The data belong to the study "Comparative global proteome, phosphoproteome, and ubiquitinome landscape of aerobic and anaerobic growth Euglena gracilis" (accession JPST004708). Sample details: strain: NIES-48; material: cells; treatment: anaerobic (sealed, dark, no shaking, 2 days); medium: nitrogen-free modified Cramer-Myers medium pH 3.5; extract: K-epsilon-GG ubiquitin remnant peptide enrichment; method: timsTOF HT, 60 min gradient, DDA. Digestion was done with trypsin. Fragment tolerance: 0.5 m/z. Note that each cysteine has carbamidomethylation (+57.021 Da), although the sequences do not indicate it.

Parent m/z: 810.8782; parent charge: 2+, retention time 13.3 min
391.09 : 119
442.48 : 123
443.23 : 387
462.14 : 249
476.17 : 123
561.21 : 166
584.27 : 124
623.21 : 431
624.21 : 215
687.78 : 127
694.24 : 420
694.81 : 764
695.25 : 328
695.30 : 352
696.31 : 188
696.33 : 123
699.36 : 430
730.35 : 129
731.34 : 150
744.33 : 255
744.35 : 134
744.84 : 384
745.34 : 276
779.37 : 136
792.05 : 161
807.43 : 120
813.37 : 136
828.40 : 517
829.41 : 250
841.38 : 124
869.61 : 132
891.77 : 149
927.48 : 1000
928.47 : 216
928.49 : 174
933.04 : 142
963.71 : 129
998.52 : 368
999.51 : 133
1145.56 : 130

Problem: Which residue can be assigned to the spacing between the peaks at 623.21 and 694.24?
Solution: The two peaks differ by 71.03; this matches alanine (A), residue mass 71.04.

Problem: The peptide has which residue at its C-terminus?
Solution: Aspartate (D)

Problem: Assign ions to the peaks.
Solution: 476.17 (y4), 623.21 (y5), 694.24 (y6), 443.23 (b3), 699.36 (b6), 828.40 (b7), 927.48 (b8), 998.52 (b9), 1145.56 (b10), 694.81 (b12(2+)), 744.33 (b13(2+)), 624.21 (y5 isotope), 829.41 (b7 isotope), 928.47 (b8 isotope), 999.51 (b9 isotope)

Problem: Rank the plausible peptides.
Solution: TK[GG]VGQAEVAM[Oxidation]QDVD, probability 0.99